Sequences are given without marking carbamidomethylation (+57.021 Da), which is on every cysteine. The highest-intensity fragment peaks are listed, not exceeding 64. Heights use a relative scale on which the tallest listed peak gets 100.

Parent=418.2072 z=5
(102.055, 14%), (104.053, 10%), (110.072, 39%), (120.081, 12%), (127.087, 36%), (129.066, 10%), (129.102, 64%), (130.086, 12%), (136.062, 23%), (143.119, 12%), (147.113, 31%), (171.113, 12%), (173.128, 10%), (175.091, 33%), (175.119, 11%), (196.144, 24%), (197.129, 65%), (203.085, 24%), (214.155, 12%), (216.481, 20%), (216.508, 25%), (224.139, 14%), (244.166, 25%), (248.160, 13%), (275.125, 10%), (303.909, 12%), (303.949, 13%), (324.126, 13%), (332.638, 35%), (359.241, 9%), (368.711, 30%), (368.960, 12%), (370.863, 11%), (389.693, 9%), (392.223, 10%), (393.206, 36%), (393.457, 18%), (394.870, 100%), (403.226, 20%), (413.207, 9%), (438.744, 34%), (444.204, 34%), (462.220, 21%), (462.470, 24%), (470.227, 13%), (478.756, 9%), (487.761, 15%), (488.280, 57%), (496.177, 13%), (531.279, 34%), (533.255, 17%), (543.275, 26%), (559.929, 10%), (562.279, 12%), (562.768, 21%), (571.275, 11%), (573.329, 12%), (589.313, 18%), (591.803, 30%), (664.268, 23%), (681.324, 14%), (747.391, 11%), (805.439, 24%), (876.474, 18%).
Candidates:
1) QLPAHDQDPSKCHELSPK | 90%
Precursor error: +4.5 ppm; Matched intensity: 33%; Cleavages seen: 6 of 17; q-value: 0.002; Neutral mass: 2086.000 Da
Marked peaks:
y1 +K	147.113
y2 +P	244.166
y5 +ELS	573.329
y9²⁺	543.275
y10²⁺ +P	591.803
y10³⁺	394.870
y14³⁺	559.929
y1-H2O	129.102
y1-NH3	130.086
b2-H2O	224.139
b8-H2O²⁺	444.204
a2	214.155
int HDQD	496.177
int PAHDQD	664.268
E immonium	102.055
H immonium	110.072

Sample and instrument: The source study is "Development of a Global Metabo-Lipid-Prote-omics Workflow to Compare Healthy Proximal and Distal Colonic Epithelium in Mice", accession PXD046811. Origin (species): Mus musculus. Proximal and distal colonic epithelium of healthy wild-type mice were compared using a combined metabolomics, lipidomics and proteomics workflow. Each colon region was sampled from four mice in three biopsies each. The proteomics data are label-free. Conditions of this sample: genotype: wild type; health: healthy. Protease for the digest: trypsin. Acquisition details: instrument Q Exactive HF-X, fragmentation HCD.